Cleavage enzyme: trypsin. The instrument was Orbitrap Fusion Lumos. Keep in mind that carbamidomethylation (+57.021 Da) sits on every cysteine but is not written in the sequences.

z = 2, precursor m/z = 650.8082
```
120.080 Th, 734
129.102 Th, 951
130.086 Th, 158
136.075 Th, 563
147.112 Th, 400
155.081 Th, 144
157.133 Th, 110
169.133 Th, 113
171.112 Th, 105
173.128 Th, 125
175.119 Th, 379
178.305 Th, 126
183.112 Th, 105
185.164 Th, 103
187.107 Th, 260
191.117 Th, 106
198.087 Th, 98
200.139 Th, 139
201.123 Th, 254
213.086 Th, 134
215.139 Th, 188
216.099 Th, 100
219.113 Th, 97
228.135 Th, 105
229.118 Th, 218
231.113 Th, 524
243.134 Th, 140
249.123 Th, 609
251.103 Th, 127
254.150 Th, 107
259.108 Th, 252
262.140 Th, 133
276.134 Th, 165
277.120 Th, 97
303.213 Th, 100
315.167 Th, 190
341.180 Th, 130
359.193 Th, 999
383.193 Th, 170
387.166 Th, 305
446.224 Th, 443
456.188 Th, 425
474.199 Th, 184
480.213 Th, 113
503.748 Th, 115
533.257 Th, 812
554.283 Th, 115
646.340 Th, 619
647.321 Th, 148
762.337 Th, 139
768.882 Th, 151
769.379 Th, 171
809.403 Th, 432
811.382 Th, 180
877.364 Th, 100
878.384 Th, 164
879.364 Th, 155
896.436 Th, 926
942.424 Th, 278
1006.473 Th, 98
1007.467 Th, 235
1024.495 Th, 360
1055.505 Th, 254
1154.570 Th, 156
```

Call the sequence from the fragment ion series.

With m/z 650.8082 and charge 2+, the precursor has a neutral mass of 1299.602 Da.

The y ions, taken from the C-terminus, build up from water plus a proton (19.018):
y1 147.112: +128.094 = K
y2 262.140: +115.028 = D
y3 359.193: +97.053 = P
y4 446.224: +87.031 = S
y5 533.257: +87.033 = S
y6 646.340: +113.083 = L/I
y7 809.403: +163.063 = Y
y8 896.436: +87.033 = S
y9 1024.495: +128.059 = Q
What is left from the last y ion to MH+: 276.11 = a gap that fits E + F (order open)

Start at 1.007 (a proton) and follow the b series from the N-terminus:
b2 277.120: +276.113 = a gap that fits E + F (order open)
b(n) 942.424: +665.304 = a stretch that the mass alone does not identify
Between the last b ion and the whole peptide (MH+ - H2O): 340.17 = a stretch that the mass alone does not identify

So far the sequence reads <gap 276.113>QSYLSSPDK, with masses in place of the unread parts. Each L may be isoleucine.

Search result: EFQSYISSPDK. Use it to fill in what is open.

276.113: EF, 276.111 by calculation
The whole peptide comes to 1299.598 Da, against 1299.602 measured.

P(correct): 0.99
Peaks accounted for:
359.193	y3+
129.102	y1-H2O+
896.436	y8+
533.257	y5+
120.080	imm F
646.340	y6+
249.123	a2+
136.075	imm Y
446.224	y4+
809.403	y7+
147.112	y1+
1024.495	y9+
387.166	b3-H2O+
942.424	b8+
201.123	int(IS)
259.108	b2-H2O+
1007.467	y9-NH3+
474.199	b4-H2O+
276.134	int(FQ)
130.086	y1-NH3+
213.086	int(PD)
262.140	y2+
341.180	y3-H2O+
251.103	int(SY)
173.128	int(IS-CO)
503.748	y9-H2O++
183.112	int(IS-H2O)
216.099	int(QS)
198.087	int(QS-H2O)
277.120	b2+